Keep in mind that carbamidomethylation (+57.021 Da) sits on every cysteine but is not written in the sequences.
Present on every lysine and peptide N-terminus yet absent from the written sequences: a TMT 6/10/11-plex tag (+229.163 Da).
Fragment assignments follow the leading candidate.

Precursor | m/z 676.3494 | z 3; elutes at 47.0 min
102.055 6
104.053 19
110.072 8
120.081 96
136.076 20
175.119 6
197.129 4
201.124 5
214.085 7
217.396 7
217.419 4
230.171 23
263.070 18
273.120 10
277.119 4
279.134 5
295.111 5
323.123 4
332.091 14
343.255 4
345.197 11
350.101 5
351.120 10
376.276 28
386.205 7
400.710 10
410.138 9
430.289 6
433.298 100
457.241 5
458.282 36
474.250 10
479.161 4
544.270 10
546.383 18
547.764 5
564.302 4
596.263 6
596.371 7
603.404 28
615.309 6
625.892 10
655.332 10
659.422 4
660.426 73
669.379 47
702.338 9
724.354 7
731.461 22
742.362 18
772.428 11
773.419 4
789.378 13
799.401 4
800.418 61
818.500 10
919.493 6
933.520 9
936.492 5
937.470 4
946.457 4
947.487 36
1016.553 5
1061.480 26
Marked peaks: y2 433.30, F immonium 120.08, y5 660.43, b5 800.42, b4 669.38, b2 458.28, b6 947.49, y4 603.40, y1 376.28, tag ion 230.17, y6 731.46, M immonium 104.05, y3 546.38, internal M(+15.99)D 263.07, internal M(+15.99)DS-H2O 332.09, b1 345.20, a5 772.43, internal SAGG 273.12, y7 818.50, internal FM(+15.99)D 410.14, y8 933.52, a2 430.29, a6 919.49, internal FM(+15.99) 295.11, internal M(+15.99)DS 350.10, y9-CH4SO 1016.55
Matches:
1) DIPNMFM(+15.99)DSAGGLGK: confident
Modified residues: oxidation on M7
Molecular formula: C82[13C]8H145N19[15N]2O27S2
Error: -0.3 ppm
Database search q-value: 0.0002
Protein's organism: Rattus norvegicus
Precursor neutral mass: 2026.026 Da

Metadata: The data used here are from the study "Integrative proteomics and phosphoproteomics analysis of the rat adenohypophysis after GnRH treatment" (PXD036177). The specimen is from Rattus norvegicus. The sample: material: adenohypophysis; multiplexed conditions: negative control and GnRH (gonadorelin) treated. Peptides were generated by digestion with trypsin. The mass spectrometer used was Q Exactive HF, with HCD as the fragmentation method.